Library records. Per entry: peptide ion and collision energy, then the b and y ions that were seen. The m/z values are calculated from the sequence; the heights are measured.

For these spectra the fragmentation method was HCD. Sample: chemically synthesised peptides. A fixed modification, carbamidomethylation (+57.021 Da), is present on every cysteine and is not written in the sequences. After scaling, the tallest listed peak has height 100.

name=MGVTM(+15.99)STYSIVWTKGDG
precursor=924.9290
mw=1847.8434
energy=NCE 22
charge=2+
189.069, 19 b2
288.138, 14 b3
376.183, 45 y4
389.185, 11 b4
477.230, 64 y5
536.221, 15 b5
663.310, 100 y6
762.378, 53 y7
781.364, 20 y14(2+)
829.899, 14 b15(2+)
875.462, 19 y8
887.413, 30 b16(2+)
962.494, 21 y9
1087.480, 9 b10
1125.557, 14 y10
1186.548, 32 b11
1226.605, 18 y11
1313.637, 26 y12
1460.673, 14 y13
1561.720, 14 y14

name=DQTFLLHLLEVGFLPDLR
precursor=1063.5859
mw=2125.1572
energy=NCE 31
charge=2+
175.119, 18 y1
244.093, 19 b2
288.203, 100 y2
345.140, 16 b3
492.209, 14 b4
500.283, 22 y4
605.293, 21 b5
613.367, 4 y5
704.901, 14 y12(2+)
718.377, 7 b6
760.435, 3 y6
817.457, 32 y7
855.436, 27 b7
916.525, 24 y8
968.520, 22 b8
1006.072, 3 y17(2+)
1045.568, 27 y9
1081.604, 12 b9
1158.652, 50 y10
1210.647, 10 b10
1271.736, 35 y11
1309.715, 9 b11
1408.795, 40 y12
1521.879, 18 y13

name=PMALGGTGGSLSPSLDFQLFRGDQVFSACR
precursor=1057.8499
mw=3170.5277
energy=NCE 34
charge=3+
175.119, 13 y1
229.101, 63 b2
300.138, 100 b3
335.150, 2 y2
406.187, 2 y3
413.222, 10 b4
470.243, 3 b5
493.219, 5 y4
527.265, 2 b6
598.285, 2 y10(2+)
628.312, 2 b7
640.287, 5 y5
671.820, 1 y11(2+)
685.334, 1 b8
728.362, 1 y12(2+)
739.356, 3 y6
742.355, 1 b9
792.391, 1 y13(2+)
829.387, 1 b10
865.925, 44 y14(2+)
867.414, 34 y7
923.439, 2 y15(2+)
942.471, 1 b11
979.981, 1 y16(2+)
982.441, 1 y8
1023.497, 2 y17(2+)
1029.503, 2 b12
1039.463, 6 y9
1072.023, 18 y18(2+)
1115.539, 12 y19(2+)
1172.081, 4 y20(2+)
1215.597, 3 y21(2+)
1217.097, 4 b24(2+)
1244.108, 5 y22(2+)
1272.619, 12 y23(2+)
1323.142, 5 y24(2+)
1342.632, 1 y11
1351.653, 6 y25(2+)
1380.164, 15 y26(2+)
1419.200, 1 b28(2+)
1436.706, 4 y27(2+)
1441.699, 1 b16
1455.716, 1 y12
1472.224, 3 y28(2+)
1730.843, 1 y14

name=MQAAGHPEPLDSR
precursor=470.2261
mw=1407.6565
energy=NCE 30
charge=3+
175.119, 5 y1
260.106, 20 b2
262.151, 71 y2
294.161, 6 y5(2+)
331.143, 2 b3
377.178, 2 y3
407.209, 7 y7(2+)
475.738, 7 y8(2+)
504.249, 7 y9(2+)
539.767, 10 y10(2+)
575.286, 57 y11(2+)
587.315, 40 y5
596.261, 2 b6
639.315, 11 y12(2+)
716.357, 4 y6
813.410, 100 y7